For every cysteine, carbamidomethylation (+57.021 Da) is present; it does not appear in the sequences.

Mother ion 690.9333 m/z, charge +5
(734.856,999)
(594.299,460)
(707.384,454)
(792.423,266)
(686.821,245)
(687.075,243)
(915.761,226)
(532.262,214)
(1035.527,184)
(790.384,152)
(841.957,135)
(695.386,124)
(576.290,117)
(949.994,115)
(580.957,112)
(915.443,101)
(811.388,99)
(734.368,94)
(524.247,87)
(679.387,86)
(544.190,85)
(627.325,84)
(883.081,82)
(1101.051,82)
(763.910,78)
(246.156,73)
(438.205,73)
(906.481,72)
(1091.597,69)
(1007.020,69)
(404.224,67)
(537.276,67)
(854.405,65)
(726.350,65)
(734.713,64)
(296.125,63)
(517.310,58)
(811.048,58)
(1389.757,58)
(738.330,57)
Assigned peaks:
- 438.205: b(5)
- 537.276: b(6)
- 544.190: PSEDD internal
- 576.290: b(7)-H2O
- 594.299: b(7)
- 679.387: a(8)
- 695.386: y(14)++
- 707.384: b(8)
- 734.368: y(22)+++
- 763.910: y(15)++
- 792.423: y(16)++
- 811.048: y(24)+++
- 811.388: y(24)+++ isotope
- 841.957: y(17)++
- 883.081: y(26)+++
- 906.481: y(18)++
- 949.994: y(19)++
- 1007.020: y(20)++
- 1035.527: y(21)++
- 1091.597: y(11)
- 1101.051: y(22)++
- 1389.757: y(14)
Hits:
- AHGTAVGLPSEDDMGNSEVGHNALGAGRIYAQGAK (0.90)
PTMs: none | Elemental formula: C144H228N46O51S | Backbone bonds with an ion: 16 of 34 | Residues whose order the peaks leave open: A1-A5, S10-E11, N22-L24, G25-K35

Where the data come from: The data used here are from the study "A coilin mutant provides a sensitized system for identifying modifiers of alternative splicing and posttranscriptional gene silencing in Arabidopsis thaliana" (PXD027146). Derived from Arabidopsis thaliana. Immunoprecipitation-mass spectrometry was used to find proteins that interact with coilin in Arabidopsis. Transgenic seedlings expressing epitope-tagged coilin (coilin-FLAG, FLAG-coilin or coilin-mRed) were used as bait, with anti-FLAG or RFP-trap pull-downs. Sample conditions: strain: Col-0; material: seedlings; time: 2 weeks old. Cleavage enzyme: trypsin. The spectra come from Q Exactive, and fragmentation was by HCD.